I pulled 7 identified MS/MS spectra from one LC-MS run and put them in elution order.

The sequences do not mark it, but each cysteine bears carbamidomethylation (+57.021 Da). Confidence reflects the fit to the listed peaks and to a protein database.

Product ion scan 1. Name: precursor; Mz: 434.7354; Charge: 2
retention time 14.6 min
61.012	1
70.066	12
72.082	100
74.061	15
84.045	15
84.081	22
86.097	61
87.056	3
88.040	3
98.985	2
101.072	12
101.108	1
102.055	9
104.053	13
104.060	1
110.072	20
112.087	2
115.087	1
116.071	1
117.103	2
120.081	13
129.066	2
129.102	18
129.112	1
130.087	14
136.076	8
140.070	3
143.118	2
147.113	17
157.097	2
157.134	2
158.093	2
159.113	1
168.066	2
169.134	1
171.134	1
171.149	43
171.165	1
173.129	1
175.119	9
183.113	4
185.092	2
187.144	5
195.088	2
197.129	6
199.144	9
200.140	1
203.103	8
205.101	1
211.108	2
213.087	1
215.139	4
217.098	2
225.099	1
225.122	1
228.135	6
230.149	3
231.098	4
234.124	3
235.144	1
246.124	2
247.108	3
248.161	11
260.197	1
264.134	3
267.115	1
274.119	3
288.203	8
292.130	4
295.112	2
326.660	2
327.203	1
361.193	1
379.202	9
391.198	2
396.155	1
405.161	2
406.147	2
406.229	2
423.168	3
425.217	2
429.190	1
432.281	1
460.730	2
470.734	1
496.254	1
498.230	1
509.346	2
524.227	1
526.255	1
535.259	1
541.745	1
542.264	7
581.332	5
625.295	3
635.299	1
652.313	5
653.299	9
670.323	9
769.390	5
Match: VVQYMTK (0.99)
Elemental formula: C39H65N9O11S
Calculated mass: 867.4524 Da
Observed mass: 867.456 Da
Ion assignments: immonium V = 72.08, a2 = 171.15, immonium K-17 = 84.08, y1-18 = 129.10, y1 = 147.11, immonium T = 74.06, immonium Q-17 = 84.05, y1-17 = 130.09, immonium M = 104.05, immonium Q = 101.07, y2 = 248.16, y5-17 = 653.30, y3 = 379.20, b2 = 199.14, y5 = 670.32, immonium Y = 136.08, y4 = 542.26, internal-VQ = 228.14, y5-18 = 652.31, y6 = 769.39, internal-QY = 292.13, internal-QYM = 423.17, internal-QY-28 = 264.13, y2-18 = 230.15, internal-VQY = 391.20, y5-18^2 = 326.66, internal-YM = 295.11, b3 = 327.20, internal-YM-28 = 267.12, internal-VQ-28 = 200.14, y3-18 = 361.19, immonium K = 101.11

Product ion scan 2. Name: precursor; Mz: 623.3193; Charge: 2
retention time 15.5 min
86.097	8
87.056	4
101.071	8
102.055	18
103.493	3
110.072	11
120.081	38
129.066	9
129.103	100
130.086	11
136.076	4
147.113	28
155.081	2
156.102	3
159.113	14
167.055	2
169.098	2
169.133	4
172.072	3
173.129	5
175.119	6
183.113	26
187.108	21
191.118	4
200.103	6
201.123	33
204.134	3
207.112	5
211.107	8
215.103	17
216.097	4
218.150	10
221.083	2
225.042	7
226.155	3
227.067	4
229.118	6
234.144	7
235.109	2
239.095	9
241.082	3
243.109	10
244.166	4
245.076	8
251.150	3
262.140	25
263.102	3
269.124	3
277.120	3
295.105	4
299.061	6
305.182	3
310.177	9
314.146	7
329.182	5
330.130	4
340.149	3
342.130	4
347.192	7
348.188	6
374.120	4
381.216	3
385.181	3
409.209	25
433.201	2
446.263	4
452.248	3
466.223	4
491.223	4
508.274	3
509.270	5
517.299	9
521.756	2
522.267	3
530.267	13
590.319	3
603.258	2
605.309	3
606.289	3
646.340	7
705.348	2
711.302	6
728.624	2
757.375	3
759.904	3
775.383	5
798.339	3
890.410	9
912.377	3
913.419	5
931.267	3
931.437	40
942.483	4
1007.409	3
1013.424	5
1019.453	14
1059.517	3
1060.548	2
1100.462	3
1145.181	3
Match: SVKPEDLESGGK (0.99)
Elemental formula: C52H88N14O21
Calculated mass: 1244.6248 Da
Observed mass: 1244.624 Da
Ion assignments: y1-18 = 129.10, y9 = 931.44, y1 = 147.11, b2 = 187.11, immonium E = 102.06, a2 = 159.11, y10^2 = 530.27, y1-17 = 130.09, immonium L/I = 86.10, y4 = 348.19, y9-18 = 913.42, y9^2 = 466.22, internal-PED = 342.13, y6 = 590.32, y2 = 204.13, b2-18 = 169.10, b10^2 = 521.76, y7 = 705.35
Probable second peptide in the scan: EVEDEEAVEAK/2 at m/z 624.29, with y2 = 218.15, b2 = 229.12, y3 = 347.19, y4 = 446.26, y5 = 517.30, y6 = 646.34, y7 = 775.38, y8 = 890.41, y9 = 1019.45

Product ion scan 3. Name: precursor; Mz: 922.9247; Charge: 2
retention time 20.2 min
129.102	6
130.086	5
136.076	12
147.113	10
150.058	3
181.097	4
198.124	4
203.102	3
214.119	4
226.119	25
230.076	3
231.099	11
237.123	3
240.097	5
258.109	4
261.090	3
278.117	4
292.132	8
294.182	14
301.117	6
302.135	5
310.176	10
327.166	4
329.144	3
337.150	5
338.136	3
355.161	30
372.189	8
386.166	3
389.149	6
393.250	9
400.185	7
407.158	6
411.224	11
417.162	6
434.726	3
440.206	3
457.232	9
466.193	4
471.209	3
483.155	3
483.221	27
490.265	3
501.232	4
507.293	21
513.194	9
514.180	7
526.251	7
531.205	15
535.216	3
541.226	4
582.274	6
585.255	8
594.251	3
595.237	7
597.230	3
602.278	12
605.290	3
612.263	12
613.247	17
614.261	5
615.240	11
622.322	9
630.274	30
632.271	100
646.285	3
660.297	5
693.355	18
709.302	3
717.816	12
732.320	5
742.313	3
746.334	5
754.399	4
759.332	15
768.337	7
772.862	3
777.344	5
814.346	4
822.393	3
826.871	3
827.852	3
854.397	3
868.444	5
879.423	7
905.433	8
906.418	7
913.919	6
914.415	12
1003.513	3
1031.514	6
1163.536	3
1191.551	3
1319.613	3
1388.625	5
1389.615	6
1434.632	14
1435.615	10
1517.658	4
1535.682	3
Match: HYRPTVNYCQDTYK (0.99)
Elemental formula: C81H117N23O25S
Calculated mass: 1843.8312 Da
Observed mass: 1843.835 Da
Ion assignments: b12-18^2 = 759.33, b11 = 1434.63, b11^2 = 717.82, precursor-17^2 = 914.42, immonium Y = 136.08, y3 = 411.22, y2 = 310.18, y1 = 147.11, b3 = 457.23, b12^2 = 768.34, y4 = 526.25, precursor-18^2 = 913.92, y1-18 = 129.10, b8 = 1031.51, y11 = 1388.63, b10^2 = 660.30, b7 = 868.44, y1-17 = 130.09, b12-18 = 1517.66, y6 = 814.35, b6 = 754.40, b9 = 1191.55, y10^2 = 646.29, b3-17 = 440.21, b10 = 1319.61, a8 = 1003.51, b12 = 1535.68, y12^2 = 772.86, b11-17^2 = 709.30, b7^2 = 434.73, y13^2 = 854.40

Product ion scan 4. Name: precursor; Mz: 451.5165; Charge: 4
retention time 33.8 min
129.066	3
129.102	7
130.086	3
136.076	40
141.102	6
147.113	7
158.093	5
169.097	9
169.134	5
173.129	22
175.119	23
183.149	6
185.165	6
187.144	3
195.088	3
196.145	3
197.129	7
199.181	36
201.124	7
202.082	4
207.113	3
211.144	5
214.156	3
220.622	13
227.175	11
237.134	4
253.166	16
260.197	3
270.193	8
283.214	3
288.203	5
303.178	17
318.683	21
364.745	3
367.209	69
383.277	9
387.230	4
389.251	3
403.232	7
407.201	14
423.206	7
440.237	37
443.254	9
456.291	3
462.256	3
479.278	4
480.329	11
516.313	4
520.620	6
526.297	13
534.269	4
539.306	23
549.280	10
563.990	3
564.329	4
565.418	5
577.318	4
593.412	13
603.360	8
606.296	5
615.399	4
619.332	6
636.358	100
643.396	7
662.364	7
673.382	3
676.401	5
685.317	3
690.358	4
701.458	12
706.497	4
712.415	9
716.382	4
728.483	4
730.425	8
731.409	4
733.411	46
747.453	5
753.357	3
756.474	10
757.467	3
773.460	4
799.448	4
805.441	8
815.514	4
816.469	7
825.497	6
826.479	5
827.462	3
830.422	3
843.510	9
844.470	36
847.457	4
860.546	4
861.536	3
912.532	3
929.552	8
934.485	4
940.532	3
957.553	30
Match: ILIRPLYSNPPVHGAR (0.99)
Elemental formula: C83H135N25O20
Calculated mass: 1802.0315 Da
Observed mass: 1802.037 Da
Ion assignments: y6 = 636.36, y7^2 = 367.21, y7 = 733.41, immonium Y = 136.08, y4 = 440.24, a2 = 199.18, y1 = 175.12, y5 = 539.31, y6^2 = 318.68, y3 = 303.18, y4^2 = 220.62, b5 = 593.41, y14^3 = 526.30, internal-LIRP = 480.33, b2 = 227.18, y10^2 = 549.28, internal-LIR = 383.28, internal-IR = 270.19, internal-PV = 197.13, y4-17 = 423.21, y6-17 = 619.33, internal-PL-28 = 183.15, b5-18^2 = 288.20, y1-17 = 158.09, a5 = 565.42, internal-PV-28 = 169.13, internal-PL = 211.14, b6 = 706.50, y15^3 M+1 = 564.33, y7-17 = 716.38, internal-SN = 202.08, y8 = 847.46, y9 = 934.49, internal-VH = 237.13, internal-GA = 129.07, y15^3 = 563.99, internal-HG = 195.09, y8-17 = 830.42

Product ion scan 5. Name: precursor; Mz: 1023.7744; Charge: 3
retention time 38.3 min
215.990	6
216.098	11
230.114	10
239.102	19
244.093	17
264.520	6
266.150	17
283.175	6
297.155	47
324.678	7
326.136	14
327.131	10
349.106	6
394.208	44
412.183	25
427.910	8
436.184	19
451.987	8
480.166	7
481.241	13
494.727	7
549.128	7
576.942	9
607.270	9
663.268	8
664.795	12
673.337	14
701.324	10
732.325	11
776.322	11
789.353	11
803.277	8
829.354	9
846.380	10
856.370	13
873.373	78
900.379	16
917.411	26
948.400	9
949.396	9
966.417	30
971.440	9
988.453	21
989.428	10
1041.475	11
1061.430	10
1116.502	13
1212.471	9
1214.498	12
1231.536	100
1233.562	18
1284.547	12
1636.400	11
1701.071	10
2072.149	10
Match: APAQNSYGGAAQDPPAQSGYGDPAQDTQSGY (0.90)
Elemental formula: C129H185N37O51
Calculated mass: 3068.3020 Da
Observed mass: 3068.301 Da
Ion assignments: b13 = 1231.54, internal-PAQ = 297.16, internal-PPAQ = 394.21, y9 = 966.42, b10 = 917.41, internal-AQDP = 412.18, b11 = 988.45, y4-18 = 436.18, y2 = 239.10, internal-PPA = 266.15, b10-17 = 900.38, y3 = 326.14, b12 = 1116.50, internal-PPAQS = 481.24, b13-17 = 1214.50, b8 = 789.35, b7 = 732.33, b9 = 846.38, y9-17 = 949.40, b9-17 = 829.35, b11-17 = 971.44, y9-18 = 948.40

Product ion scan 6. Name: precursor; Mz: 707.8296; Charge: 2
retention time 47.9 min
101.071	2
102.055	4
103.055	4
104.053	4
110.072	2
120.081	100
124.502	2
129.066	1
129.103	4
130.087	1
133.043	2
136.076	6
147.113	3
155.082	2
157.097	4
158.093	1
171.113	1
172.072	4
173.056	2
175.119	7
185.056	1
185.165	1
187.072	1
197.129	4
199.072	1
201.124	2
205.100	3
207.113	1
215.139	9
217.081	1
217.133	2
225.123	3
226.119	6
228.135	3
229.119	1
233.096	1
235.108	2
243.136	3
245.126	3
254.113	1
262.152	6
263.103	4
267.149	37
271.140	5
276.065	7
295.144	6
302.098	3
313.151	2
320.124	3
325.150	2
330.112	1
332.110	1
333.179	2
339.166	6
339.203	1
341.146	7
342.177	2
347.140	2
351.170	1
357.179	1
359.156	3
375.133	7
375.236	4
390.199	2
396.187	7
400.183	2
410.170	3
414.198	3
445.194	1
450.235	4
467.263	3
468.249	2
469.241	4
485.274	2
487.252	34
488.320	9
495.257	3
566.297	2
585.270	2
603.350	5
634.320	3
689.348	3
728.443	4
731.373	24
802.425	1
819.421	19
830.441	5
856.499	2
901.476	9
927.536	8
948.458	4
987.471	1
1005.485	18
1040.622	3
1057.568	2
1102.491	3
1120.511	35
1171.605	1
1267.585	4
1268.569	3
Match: FFDGESEDLISR (0.99)
Elemental formula: C62H91N15O23
Calculated mass: 1413.6412 Da
Observed mass: 1413.645 Da
Ion assignments: immonium F = 120.08, a2 = 267.15, y10 = 1120.51, y7 = 819.42, y9 = 1005.49, y4 = 488.32, y1 = 175.12, y2 = 262.15, b2 = 295.14, y5 = 603.35, y11 = 1267.59, y3 = 375.24, immonium E = 102.06, y8 = 948.46, internal-FD = 263.10, internal-DGE = 302.10, y10-18 = 1102.49, b3 = 410.17, y2-17 = 245.13, internal-FDG = 320.12, internal-FD-28 = 235.11, internal-IS = 201.12, internal-DG = 173.06, y1-17 = 158.09, internal-GE = 187.07, internal-ES-18 = 199.07, y9-18 = 987.47, internal-DL = 229.12, internal-SED = 332.11, internal-ES = 217.08, internal-SEDL = 445.19
Probable second peptide in the scan: CDVIAQGIIQAAR/2 at m/z 707.88, with b2 = 276.07, b3 = 375.13, y7 = 728.44, y8 = 856.50, y9 = 927.54, y10 = 1040.62

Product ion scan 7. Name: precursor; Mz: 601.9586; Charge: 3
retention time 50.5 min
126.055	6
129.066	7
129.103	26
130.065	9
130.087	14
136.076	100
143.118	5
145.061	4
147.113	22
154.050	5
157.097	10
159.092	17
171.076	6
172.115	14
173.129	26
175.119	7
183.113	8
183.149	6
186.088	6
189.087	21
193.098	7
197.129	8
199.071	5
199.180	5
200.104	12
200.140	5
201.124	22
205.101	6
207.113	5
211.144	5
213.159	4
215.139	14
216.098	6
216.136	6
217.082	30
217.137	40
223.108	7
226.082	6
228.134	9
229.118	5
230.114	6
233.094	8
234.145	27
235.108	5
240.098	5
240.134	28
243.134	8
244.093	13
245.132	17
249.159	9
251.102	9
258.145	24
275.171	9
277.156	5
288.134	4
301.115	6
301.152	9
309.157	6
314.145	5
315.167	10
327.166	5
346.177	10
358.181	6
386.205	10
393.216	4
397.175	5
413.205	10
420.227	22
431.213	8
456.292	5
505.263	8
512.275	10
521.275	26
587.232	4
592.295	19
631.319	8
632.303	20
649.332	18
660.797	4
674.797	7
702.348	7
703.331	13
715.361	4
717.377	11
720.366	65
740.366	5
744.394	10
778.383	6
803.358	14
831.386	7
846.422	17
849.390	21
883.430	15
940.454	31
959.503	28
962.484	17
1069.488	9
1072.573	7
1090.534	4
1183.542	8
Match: GSIYSLNEGYAQTWSK (0.99)
Elemental formula: C81H118N20O27
Calculated mass: 1802.8475 Da
Observed mass: 1802.854 Da
Ion assignments: immonium Y = 136.08, y6 = 720.37, y8 = 940.45, b3-18 = 240.13, y2 = 234.15, y1-18 = 129.10, y4 = 521.28, b3 = 258.15, y3 = 420.23, y1 = 147.11, y5-17 = 632.30, y5 = 649.33, immonium W = 159.09, y7 = 883.43, y1-17 = 130.09, internal-SLN = 315.17, y9 = 1069.49, internal-AQT = 301.15, y10 = 1183.54, y5-18 = 631.32, internal-NEG = 301.12, y2-18 = 216.14, b2 = 145.06

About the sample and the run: Enzymatic digestion was performed using trypsin. The fragments were produced by HCD.